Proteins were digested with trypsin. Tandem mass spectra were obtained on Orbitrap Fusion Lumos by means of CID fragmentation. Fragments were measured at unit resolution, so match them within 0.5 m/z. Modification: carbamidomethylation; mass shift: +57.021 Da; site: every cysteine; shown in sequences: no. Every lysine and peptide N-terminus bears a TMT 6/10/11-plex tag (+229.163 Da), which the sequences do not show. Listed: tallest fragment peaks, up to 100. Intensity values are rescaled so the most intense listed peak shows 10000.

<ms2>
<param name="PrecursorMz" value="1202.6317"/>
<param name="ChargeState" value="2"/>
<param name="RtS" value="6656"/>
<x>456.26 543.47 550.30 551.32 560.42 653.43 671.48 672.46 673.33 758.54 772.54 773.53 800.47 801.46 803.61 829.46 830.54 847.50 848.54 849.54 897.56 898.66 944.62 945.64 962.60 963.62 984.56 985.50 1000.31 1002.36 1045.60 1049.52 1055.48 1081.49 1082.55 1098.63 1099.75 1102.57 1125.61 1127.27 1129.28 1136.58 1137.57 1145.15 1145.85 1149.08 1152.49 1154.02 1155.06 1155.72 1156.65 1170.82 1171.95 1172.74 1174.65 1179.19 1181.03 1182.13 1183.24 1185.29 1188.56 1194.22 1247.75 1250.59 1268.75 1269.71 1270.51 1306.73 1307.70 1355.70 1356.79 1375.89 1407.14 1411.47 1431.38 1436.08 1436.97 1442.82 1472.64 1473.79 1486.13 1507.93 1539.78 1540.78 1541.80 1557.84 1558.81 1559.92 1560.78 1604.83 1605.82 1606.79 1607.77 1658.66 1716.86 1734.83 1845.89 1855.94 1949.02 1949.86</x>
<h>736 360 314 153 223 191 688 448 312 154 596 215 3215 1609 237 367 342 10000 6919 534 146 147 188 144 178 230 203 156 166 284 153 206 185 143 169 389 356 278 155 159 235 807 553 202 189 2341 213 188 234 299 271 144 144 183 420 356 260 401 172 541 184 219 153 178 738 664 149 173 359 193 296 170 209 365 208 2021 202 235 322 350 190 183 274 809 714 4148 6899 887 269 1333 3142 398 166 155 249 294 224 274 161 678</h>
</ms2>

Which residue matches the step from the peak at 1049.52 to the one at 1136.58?
The spacing of 87.06 matches serine (S), whose residue mass is 87.03.

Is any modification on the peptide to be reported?
Negative.

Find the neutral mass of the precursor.
By the relation M = (m/z − 1.00728) × 2, M is 2403.249 Da.

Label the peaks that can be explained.
456.26,b2
543.47,b3
550.30,y4
551.32,y4 isotope
671.48,b4
772.54,a5
800.47,b5
801.46,b5 isotope
829.46,y7-H2O
847.50,y7
848.54,y7 isotope
984.56,b7
985.50,b7 isotope
1049.52,y9
1098.63,b8
1136.58,y10
1155.72,b9
1156.65,b9 isotope
1268.75,b10
1269.71,b10 isotope
1442.82,b12
1539.78,b13-H2O
1540.78,b13-NH3
1541.80,b13-NH3 isotope
1557.84,b13
1604.83,y15
1716.86,y16-NH3

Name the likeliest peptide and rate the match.
LLSQEPSNGISSDPTVFLDR (confidence 99%)

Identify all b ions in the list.
b2, b3, b4, b5, b7, b8, b9, b10, b12 and b13.

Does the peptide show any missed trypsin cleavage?
Count: 0.

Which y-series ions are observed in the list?
y4, y7, y9, y10 and y15.

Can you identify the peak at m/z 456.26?
That's b2 at m/z 456.26, in other words the first 2 residues (LL), charge 1+.